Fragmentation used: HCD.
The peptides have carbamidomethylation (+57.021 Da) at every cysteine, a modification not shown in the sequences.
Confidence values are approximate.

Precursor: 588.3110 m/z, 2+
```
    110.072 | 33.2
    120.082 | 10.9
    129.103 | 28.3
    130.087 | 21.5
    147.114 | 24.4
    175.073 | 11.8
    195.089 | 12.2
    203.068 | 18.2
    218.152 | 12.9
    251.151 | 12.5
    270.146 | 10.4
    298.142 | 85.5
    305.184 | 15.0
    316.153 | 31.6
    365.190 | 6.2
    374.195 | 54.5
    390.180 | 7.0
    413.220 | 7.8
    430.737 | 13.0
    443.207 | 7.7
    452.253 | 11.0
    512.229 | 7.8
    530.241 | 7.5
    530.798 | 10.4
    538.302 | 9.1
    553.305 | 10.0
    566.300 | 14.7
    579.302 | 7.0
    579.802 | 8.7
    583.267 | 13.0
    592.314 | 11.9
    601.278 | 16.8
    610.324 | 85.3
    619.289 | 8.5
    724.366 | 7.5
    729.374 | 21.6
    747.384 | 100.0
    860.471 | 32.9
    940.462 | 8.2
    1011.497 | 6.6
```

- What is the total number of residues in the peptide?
  It has 11 residues.

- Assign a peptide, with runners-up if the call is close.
  1. DSLLHGTFSAK (very high, 99%)

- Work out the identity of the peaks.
  m/z 747.38: y7
m/z 298.14: b3-H2O
m/z 610.32: y6
m/z 374.20: y7^2+
m/z 110.07: immonium H
m/z 860.47: y8
m/z 316.15: b3
m/z 129.10: y1-H2O
m/z 147.11: y1
m/z 729.37: y7-H2O
m/z 130.09: y1-NH3
m/z 203.07: b2
m/z 305.18: y3
m/z 566.30: b5
m/z 430.74: y8^2+
m/z 218.15: y2
m/z 251.15: internal-LH
m/z 195.09: internal-HG
m/z 592.31: y6-H2O
m/z 175.07: a2
m/z 452.25: y4
m/z 120.08: immonium F
m/z 530.80: y10^2+
m/z 553.31: y5
m/z 538.30: a5
m/z 579.80: precursor-NH3^2+
m/z 940.46: b9-H2O
m/z 443.21: internal-HGTF
m/z 724.37: b7
m/z 579.30: precursor-H2O^2+
m/z 1011.50: b10-H2O
m/z 365.19: y7-H2O^2+

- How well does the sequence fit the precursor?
  Using the theoretical m/z of 588.3064, one obtains an error of +7.8 ppm.

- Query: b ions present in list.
  b2, b3, b5 and b7.

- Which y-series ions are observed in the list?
  y1, y2, y3, y4, y5, y6, y7, y8 and y10.